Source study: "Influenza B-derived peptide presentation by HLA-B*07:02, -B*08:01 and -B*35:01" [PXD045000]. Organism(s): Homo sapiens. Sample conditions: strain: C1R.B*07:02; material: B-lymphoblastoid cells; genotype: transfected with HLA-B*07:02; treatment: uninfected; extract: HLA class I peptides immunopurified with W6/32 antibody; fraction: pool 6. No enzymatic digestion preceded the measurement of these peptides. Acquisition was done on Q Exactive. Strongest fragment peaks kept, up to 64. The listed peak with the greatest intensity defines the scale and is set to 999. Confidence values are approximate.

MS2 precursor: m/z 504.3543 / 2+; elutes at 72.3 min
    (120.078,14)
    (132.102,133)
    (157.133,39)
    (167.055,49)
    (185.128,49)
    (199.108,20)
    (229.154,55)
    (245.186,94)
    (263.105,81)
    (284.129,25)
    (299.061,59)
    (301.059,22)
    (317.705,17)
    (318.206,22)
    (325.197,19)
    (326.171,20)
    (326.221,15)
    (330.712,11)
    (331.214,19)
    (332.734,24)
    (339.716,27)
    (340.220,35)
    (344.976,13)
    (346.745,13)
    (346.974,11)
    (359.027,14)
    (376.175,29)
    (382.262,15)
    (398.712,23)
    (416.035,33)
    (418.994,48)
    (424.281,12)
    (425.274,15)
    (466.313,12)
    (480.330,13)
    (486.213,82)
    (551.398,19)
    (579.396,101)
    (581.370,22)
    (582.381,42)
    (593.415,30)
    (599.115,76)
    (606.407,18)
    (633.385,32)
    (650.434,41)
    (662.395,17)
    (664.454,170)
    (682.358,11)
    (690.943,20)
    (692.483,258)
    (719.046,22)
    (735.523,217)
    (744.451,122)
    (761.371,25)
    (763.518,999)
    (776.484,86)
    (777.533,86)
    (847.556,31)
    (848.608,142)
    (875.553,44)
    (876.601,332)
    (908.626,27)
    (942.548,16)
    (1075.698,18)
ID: VPRLLIALL (fairly confident) or LVRPLLAIL (doubtful)
More than one sequence is compatible with the scan.
PTMs: none | Elemental formula: C49H90N12O10 | Calculated monoisotopic mass: 1006.6903 Da | Cleavages seen: 6 of 8 | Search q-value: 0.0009 | Source protein: Serine--tRNA ligase, mitochondrial (SARS2, Q9NP81) | Position in protein: 457-465 | Measured neutral mass: 1006.694 Da | Order not shown by the fragments: P2-L4
Interpreted peaks for the first candidate: {"763.518": "b7", "876.601": "b8", "692.483": "b6", "735.523": "a7", "664.454": "internal PRLLIA", "848.608": "a8", "132.102": "y1", "579.396": "b5", "245.186": "y2", "185.128": "internal IA", "157.133": "internal IA-CO", "593.415": "internal PRLLI", "908.626": "y8", "382.262": "b7^2+", "480.330": "internal PRLL", "346.745": "b6^2+", "466.313": "b4"}